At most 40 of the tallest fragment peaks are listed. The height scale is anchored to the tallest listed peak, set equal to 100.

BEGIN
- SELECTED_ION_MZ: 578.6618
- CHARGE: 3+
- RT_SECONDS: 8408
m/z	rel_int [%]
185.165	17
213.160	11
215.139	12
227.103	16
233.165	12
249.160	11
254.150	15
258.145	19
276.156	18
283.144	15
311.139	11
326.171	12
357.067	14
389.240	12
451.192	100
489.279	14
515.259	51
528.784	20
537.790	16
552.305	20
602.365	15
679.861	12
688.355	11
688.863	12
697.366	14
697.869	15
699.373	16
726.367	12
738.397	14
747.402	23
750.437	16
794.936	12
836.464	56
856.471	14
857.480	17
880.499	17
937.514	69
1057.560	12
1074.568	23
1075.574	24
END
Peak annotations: y(4) = 489.279, y(5) = 602.365, y(7) = 836.464, y(8) = 937.514, y(9) = 1074.568, y(9)++ = 537.790, y(12)++ = 697.366, y(9)-H2O++ = 528.784, y(12)-H2O++ = 688.355, y(14)-NH3++ = 794.936, b(8)-H2O = 880.499, y(12)++ M+1 = 697.869, y(9) M+1 = 1075.574
Proposed peptides:
1. KLVTAFHTSFLNTVR	0.90
Mods: none; Chemical formula: C80H128N22O21; Intensity explained: 37%; Backbone bonds with an ion: 6 of 14; Source protein: Heterodisulfide reductase, subunit C/succinate dehydrogenase, subunit C (CT1245, Q8KD12); Location: 109-123; Taxon: Chlorobaculum tepidum

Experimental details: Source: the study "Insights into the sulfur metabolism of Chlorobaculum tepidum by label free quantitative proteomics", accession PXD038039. Origin (species): Chlorobaculum tepidum TLS. Protein cleavage by trypsin. MS2 fragmentation method: HCD.